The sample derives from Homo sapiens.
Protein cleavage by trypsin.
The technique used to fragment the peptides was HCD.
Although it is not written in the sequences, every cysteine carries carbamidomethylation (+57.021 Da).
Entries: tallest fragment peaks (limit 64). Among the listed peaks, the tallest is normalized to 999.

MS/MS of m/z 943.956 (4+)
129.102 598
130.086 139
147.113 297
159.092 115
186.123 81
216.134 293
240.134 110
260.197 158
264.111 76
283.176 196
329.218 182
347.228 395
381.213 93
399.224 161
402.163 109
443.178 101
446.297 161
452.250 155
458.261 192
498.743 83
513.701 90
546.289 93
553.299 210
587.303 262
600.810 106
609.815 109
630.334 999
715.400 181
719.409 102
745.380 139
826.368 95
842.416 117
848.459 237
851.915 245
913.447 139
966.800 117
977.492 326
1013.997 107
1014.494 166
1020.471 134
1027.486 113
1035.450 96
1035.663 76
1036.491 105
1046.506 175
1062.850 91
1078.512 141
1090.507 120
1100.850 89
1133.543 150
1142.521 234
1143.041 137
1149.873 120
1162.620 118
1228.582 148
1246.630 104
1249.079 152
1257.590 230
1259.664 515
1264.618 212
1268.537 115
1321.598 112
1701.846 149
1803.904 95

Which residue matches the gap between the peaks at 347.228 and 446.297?
The gap is 99.069, which matches valine (V), residue mass 99.068.

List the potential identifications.
SKLEEKSEDSIAGSGVEHSTPDTEPGKEESWVSIK
Conf.: very strong

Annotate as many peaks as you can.
129.102 is y1-H2O, 130.086 is y1-NH3, 147.113 is y1, 159.092 is imm. W, 186.123 is internal GK, 216.134 is b2, 260.197 is y2, 283.176 is internal PGK, 329.218 is b3, 347.228 is y3, 443.178 is internal PDTE, 446.297 is y4, 458.261 is b4, 553.299 is y9 2+, 587.303 is b5, 630.334 is y11 2+, 715.400 is b6, 719.409 is y6, 745.380 is y13 2+, 842.416 is y15-H2O 2+, 848.459 is y7, 977.492 is y8, 1013.997 is y18 2+, 1014.494 is y18 2+ isotope, 1027.486 is b20-H2O 2+, 1036.491 is b20 2+, 1046.506 is b9, 1062.850 is y30 3+, 1078.512 is y19 2+, 1133.543 is b10, 1142.521 is b22 2+, 1162.620 is y10, 1228.582 is y23 2+, 1246.630 is b11, 1249.079 is b24-NH3 2+, 1257.590 is b24 2+, 1259.664 is y11, 1701.846 is y15

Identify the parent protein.
A-kinase anchor protein 12 (AKAP12, Q02952), residues 774 to 808.